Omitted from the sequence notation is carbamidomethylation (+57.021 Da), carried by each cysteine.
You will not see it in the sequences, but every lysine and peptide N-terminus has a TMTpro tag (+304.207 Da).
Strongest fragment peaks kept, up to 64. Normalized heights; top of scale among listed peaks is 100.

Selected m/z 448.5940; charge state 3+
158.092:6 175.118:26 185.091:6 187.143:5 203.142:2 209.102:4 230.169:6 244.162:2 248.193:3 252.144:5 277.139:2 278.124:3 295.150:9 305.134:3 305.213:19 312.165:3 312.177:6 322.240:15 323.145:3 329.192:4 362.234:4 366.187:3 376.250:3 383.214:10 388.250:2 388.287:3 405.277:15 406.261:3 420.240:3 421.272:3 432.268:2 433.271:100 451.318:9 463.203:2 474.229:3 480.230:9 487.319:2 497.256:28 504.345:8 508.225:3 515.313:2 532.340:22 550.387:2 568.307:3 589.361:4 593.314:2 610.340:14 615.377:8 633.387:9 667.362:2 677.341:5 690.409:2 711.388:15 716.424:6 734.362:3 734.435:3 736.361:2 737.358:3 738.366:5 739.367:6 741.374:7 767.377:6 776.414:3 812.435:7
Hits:
* QVTTINAHR, probability 0.99
Elemental formula: C51[13C]7H99N17[15N]2O17 | Calculated mass: 1342.7642 Da | Error: -3.0 ppm | Explained intensity: 68% | Protein match: Pappalysin-1 (PAPPA, Q13219) | Position in protein: 181-189 | Organism: Homo sapiens | Neutral mass: 1342.760 Da
Assigned peaks:
| m/z | ion |
|---|---|
| 433.271 | b1 |
| 497.256 | y4 |
| 175.118 | y1 |
| 532.340 | b2 |
| 305.213 | intact tag |
| 405.277 | a1 |
| 711.388 | y6 |
| 610.340 | y5 |
| 383.214 | y3 |
| 295.150 | y2-NH3 |
| 480.230 | y4-NH3 |
| 633.387 | b3 |
| 504.345 | a2 |
| 615.377 | b3-H2O |
| 812.435 | y7 |
| 716.424 | b4-H2O |
| 158.092 | y1-NH3 |
| 312.177 | y2 |
| 209.102 | int(AH) |
| 734.435 | b4 |
| 366.187 | y3-NH3 |
| 323.145 | int(NAH) |
| 515.313 | b2-NH3 |
| 593.314 | y5-NH3 |

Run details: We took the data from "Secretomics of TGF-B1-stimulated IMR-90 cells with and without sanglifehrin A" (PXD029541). This one is from Homo sapiens. The sample: strain: IMR-90; material: lung fibroblast culture supernatant (secretome); method: TMT multiplexed, Orbitrap Fusion Lumos; extract: tryptic peptides. Digestion enzyme: trypsin.